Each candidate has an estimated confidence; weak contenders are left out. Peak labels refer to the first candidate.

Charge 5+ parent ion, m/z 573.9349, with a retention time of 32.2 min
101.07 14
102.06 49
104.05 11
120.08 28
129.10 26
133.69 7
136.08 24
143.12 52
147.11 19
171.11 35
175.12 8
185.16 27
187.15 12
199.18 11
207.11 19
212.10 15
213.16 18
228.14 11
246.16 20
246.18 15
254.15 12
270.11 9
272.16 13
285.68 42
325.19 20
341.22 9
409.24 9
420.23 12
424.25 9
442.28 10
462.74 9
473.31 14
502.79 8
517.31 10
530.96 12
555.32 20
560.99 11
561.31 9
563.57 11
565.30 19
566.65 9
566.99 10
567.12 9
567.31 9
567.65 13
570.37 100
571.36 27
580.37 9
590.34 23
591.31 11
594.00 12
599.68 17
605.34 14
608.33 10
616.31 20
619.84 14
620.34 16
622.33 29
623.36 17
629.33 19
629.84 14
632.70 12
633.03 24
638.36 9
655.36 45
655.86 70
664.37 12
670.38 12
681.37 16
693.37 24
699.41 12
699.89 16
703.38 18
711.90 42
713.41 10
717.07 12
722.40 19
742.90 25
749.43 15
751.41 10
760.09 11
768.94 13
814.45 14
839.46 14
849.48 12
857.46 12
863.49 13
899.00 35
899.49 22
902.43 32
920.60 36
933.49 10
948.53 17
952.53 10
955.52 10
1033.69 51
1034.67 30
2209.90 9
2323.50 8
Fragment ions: y1 = 147.11; y2 = 246.18; y4 = 473.31; y5 = 570.37; y5(2+) = 285.68; y6 = 699.41; y8 = 857.46; b2 = 171.11; b3 = 272.16; b7 = 713.41; b12(2+) = 699.89; b13(2+) = 749.43; b15(2+) = 849.48; b15(3+) = 566.65; b16(2+) = 899.00; b16(3+) = 599.68; b17(2+) = 948.53; b17(3+) = 632.70; b18(3+) = 670.38; y1-H2O = 129.10; y8-H2O = 839.46; y8-H2O(2+) = 420.23; y9-H2O = 952.53; b3-H2O = 254.15; a2 = 143.12; internal-PNI = 325.19; internal-PNIV = 424.25; imm(E) = 102.06; b15(3+) iso1 = 566.99; b17(3+) iso1 = 633.03
Candidates, best first:
1. AVTIAKERWTNKVAEVVLGTEPNIVK (prob. 0.99)
Calculated monoisotopic mass: 2864.6124 Da
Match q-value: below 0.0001
Neutral mass: 2864.638 Da
Residues the ladder does not order: A1-V2, I4-E7, R8-K12, A14-E15, G19-T20, N23-I24

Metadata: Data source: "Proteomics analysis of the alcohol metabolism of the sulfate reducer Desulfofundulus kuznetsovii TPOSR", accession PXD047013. Sample: Desulfofundulus sp. TPOSR. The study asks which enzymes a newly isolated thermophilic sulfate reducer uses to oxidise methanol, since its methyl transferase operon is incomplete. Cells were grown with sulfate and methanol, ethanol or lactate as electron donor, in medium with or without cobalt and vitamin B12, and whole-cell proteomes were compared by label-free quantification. Sample conditions: strain: TPOSR (DSM 110707); genome: GCF_011393055.1; material: cells; treatment: lactate (20 mM) as electron donor; time: mid-exponential phase. Digestion enzyme: trypsin. The instrument was Orbitrap Exploris 480, and the fragmentation method was HCD.